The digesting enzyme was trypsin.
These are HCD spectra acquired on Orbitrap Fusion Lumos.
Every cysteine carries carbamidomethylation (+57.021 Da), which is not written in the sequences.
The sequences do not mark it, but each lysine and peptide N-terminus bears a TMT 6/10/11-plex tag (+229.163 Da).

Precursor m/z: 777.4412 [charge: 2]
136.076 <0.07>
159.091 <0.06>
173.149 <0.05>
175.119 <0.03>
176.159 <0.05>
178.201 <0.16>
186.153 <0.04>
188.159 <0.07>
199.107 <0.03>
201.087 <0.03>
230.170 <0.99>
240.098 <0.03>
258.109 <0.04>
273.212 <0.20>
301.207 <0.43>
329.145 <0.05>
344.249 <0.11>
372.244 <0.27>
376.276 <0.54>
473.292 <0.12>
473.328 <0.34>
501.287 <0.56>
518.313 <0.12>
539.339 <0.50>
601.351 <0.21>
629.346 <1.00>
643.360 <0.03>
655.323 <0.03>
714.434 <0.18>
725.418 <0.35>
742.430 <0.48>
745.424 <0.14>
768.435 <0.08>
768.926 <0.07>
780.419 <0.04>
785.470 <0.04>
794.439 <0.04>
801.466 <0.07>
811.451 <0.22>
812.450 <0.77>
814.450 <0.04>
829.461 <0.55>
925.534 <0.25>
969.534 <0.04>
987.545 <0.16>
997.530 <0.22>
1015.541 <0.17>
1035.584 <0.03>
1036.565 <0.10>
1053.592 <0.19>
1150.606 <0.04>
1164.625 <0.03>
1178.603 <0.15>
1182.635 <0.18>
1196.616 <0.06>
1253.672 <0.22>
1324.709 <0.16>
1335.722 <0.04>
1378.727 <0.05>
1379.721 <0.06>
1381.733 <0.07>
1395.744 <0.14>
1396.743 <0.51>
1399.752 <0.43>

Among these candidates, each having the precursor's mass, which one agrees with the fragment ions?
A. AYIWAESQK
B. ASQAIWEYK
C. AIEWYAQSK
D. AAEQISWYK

Best fit: D
Matches among the b and y ions: 4 for A, 6 for B, 4 for C and 16 for D.

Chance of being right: 99%
Annotation: 136.076 = imm(Y), 159.091 = imm(W), 201.087 = internal AE, 230.170 = cleaved tag, 240.098 = internal EQ-H2O, 258.109 = internal EQ, 273.212 = a(1), 301.207 = b(1), 329.145 = internal AEQ, 344.249 = a(2), 372.244 = b(2), 376.276 = y(1), 473.292 = a(3), 501.287 = b(3), 539.339 = y(2), 601.351 = a(4), 629.346 = b(4), 714.434 = a(5), 725.418 = y(3), 742.430 = b(5), 768.435 = p-H2O 2+, 768.926 = p-NH3 2+, 794.439 = y(4)-H2O, 801.466 = a(6), 811.451 = b(6)-H2O, 812.450 = y(4), 829.461 = b(6), 925.534 = y(5), 987.545 = a(7), 997.530 = b(7)-H2O, 1015.541 = b(7), 1035.584 = y(6)-H2O, 1036.565 = y(6)-NH3, 1053.592 = y(6), 1150.606 = a(8), 1164.625 = y(7)-H2O, 1178.603 = b(8), 1182.635 = y(7), 1253.672 = y(8)